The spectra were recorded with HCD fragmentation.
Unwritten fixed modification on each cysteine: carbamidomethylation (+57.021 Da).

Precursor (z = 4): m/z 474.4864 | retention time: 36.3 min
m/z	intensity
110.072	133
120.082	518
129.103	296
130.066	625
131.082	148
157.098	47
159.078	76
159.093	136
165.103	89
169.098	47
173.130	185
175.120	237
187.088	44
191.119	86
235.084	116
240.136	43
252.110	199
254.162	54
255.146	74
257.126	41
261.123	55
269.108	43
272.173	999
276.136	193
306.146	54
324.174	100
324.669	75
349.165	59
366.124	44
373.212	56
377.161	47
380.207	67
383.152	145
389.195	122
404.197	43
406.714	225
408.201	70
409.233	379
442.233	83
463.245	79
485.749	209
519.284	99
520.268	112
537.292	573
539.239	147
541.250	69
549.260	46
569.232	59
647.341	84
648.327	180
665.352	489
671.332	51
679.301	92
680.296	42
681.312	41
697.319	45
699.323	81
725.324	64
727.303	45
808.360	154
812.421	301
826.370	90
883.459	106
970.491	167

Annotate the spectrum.
mz,ion
175.120,y1 +R
272.173,y2 +P
409.233,y3 +H
537.292,y4 +Q
665.352,y5 +Q
812.421,y6 +F
406.714,y6^2+
883.459,y7 +A
442.233,y7^2+
970.491,y8 +S
485.749,y8^2+
157.098,b2 +GV
408.201,b4 +NH
539.239,b5 +M
725.324,b6 +W
826.370,b7 +T
254.162,y2-H2O
255.146,y2-NH3
519.284,y4-H2O
520.268,y4-NH3
648.327,y5-NH3
324.669,y5-NH3^2+
808.360,b7-H2O
129.103,a2
380.207,a4
131.082,SA-CO internal
159.078,SA internal
252.110,NH internal
257.126,QQ internal
269.108,HM internal
276.136,FQ internal
306.146,SAF internal
383.152,NHM internal
404.197,FQQ internal
569.232,NHMW internal
110.072,Imm-H
120.082,Imm-F
159.093,Imm-W

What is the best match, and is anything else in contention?
1. GVNHMWTVSAFQQHPR: 99%

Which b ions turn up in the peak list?
b2, b4, b5, b6 and b7.